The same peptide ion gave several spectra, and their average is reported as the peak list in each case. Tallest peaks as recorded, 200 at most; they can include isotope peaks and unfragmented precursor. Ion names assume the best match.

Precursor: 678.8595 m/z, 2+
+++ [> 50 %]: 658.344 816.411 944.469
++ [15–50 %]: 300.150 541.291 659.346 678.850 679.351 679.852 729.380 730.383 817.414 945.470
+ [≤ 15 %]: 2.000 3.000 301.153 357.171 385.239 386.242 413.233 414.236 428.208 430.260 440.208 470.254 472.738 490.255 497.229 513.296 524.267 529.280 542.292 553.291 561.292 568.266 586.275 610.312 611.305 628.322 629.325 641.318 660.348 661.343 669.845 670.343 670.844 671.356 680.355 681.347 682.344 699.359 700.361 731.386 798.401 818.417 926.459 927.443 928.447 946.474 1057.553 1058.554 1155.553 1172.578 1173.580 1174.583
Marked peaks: y4 = 490.255, y5 = 561.292, y6 = 658.344, y7 = 729.380, y8 = 816.411, y9 = 944.469, y9²⁺ = 472.738, y10 = 1057.553, y10²⁺ = 529.280, y11 = 1172.578, b3 = 300.150, b4 = 413.233, b5 = 541.291, b6 = 628.322, b7 = 699.359, y6-NH3 = 641.318, y8-H2O = 798.401, y9-H2O = 926.459, y9-NH3 = 927.443, y11-NH3 = 1155.553, b5-NH3 = 524.267, b6-H2O = 610.312, b7-H2O = 681.347, a4 = 385.239, a5 = 513.296, a7 = 671.356, p-H2O²⁺ = 669.845, p²⁺ = 678.850, int DLQ = 357.171, int ADLQ = 428.208, b3 M+1 = 301.153, a4 M+1 = 386.242, b4 M+1 = 414.236, b5 M+1 = 542.292, b6-H2O M+1 = 611.305, b6 M+1 = 629.325, y6 M+1 = 659.346, y6 M+2 = 660.348, y6 M+3 = 661.343, p-H2O²⁺ M+1 = 670.343, p-H2O²⁺ M+2 = 670.844, p²⁺ M+1 = 679.351, p²⁺ M+2 = 679.852, p²⁺ M+3 = 680.355, b7-H2O M+1 = 682.344, b7 M+1 = 700.361, y7 M+1 = 730.383, y7 M+2 = 731.386, y8 M+1 = 817.414, y8 M+2 = 818.417, y9-NH3 M+1 = 928.447, y9 M+1 = 945.470, y9 M+2 = 946.474, y10 M+1 = 1058.554, y11 M+1 = 1173.580, y11 M+2 = 1174.583
Best hit: LADLQSAPASVER
Confidence: 0.99
PTMs: none; Calculated mass: 1355.7045 Da; Source protein: Phosphoenolpyruvate carboxylase 1 (PEP1, P04711)

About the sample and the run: Biological source: Zea mays. Dissociation method: CID.